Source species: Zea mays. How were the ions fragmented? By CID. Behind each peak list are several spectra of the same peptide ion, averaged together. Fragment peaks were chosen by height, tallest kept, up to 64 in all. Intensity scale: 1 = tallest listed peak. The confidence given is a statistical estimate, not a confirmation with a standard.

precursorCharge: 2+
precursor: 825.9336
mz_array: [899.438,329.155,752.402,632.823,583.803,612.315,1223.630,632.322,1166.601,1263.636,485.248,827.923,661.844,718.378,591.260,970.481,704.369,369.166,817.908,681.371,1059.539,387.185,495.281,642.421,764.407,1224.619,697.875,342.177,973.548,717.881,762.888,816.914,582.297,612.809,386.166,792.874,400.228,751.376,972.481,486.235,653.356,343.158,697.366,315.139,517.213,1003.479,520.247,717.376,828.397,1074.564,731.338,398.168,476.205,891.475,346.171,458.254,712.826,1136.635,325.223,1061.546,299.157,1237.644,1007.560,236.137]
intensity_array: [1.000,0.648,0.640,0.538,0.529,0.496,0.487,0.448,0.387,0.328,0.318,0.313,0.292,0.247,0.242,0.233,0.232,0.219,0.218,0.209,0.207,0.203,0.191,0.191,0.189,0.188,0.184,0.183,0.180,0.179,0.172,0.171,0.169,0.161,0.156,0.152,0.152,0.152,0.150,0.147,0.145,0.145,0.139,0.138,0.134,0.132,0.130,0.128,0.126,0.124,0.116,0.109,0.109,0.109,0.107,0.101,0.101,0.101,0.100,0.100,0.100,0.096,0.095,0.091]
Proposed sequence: AWAVGPVAPEADAAVAR [0.90]
Elemental formula: C74H115N21O22
Calculated monoisotopic mass: 1649.8526 Da
Intensity explained: 45%
Order not shown by the fragments: A1-W2, P9-R17
Peak labels: 899.44: y(9)+ | 329.16: b(3)+ | 752.40: b(8)+ | 583.80: y(12)++ | 612.32: y(13)++ | 1223.63: y(13)+ | 1166.60: y(12)+ | 485.25: b(5)+ | 661.84: y(14)++ | 970.48: y(10)+ | 369.17: int(APEA) | 681.37: b(7)+ | 1224.62: y(13)+ M+1 | 697.88: y(15)++ M+1 | 816.91: parent-H2O++ | 582.30: b(6)+ | 612.81: y(13)++ M+1 | 697.37: y(15)++